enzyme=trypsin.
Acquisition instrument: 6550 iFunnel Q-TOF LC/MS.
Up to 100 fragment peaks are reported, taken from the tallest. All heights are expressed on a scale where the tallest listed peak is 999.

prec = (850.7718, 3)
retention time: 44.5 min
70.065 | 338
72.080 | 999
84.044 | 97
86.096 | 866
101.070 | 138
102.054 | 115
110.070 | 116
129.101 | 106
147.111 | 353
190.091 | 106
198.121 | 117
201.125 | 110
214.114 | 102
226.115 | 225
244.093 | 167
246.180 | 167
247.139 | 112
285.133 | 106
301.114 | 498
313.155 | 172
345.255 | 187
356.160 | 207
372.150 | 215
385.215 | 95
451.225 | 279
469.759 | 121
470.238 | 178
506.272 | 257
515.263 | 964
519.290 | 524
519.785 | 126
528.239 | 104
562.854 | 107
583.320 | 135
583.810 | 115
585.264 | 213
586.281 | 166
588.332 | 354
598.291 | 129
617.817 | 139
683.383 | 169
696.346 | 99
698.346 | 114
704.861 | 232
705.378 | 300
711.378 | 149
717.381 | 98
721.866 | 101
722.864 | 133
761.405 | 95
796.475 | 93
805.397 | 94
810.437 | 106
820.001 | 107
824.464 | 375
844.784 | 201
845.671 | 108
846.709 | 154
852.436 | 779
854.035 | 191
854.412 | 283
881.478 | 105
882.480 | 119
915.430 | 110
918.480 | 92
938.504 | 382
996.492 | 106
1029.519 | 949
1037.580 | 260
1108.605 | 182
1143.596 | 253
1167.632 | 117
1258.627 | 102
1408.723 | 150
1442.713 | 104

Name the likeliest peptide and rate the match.
HLAEFLIGGVAGQDLPQSEGADVVK, 0.99

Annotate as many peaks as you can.
70.07: imm(P) | 72.08: imm(V) | 84.04: imm(E-H2O) | 86.10: imm(L/I) | 101.07: imm(Q) | 102.05: imm(E) | 110.07: imm(H) | 129.10: y1-H2O | 147.11: y1 | 226.12: b4^2 | 244.09: int(QD) | 246.18: y2 | 301.11: int(GQD) | 345.26: y3 | 372.15: int(AGQD) | 451.23: b4 | 469.76: b9^2 | 515.26: y10^2 | 519.29: b10^2 | 583.32: b12^2 | 588.33: y6 | 598.29: b5 | 683.38: a6 | 696.35: b14-NH3^2 | 704.86: b14^2 | 711.38: b6 | 717.38: y7 | 721.87: y14^2 | 761.41: b15^2 | 824.46: b7 | 844.78: prec-H2O^3 | 881.48: b8 | 915.43: y9-NH3 | 938.50: b9 | 1029.52: y10 | 1037.58: b10 | 1108.61: b11 | 1408.72: b14 | 1442.71: y14

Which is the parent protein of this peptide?
Arginine deiminase (arcA, Q88P52), residues 118 to 142.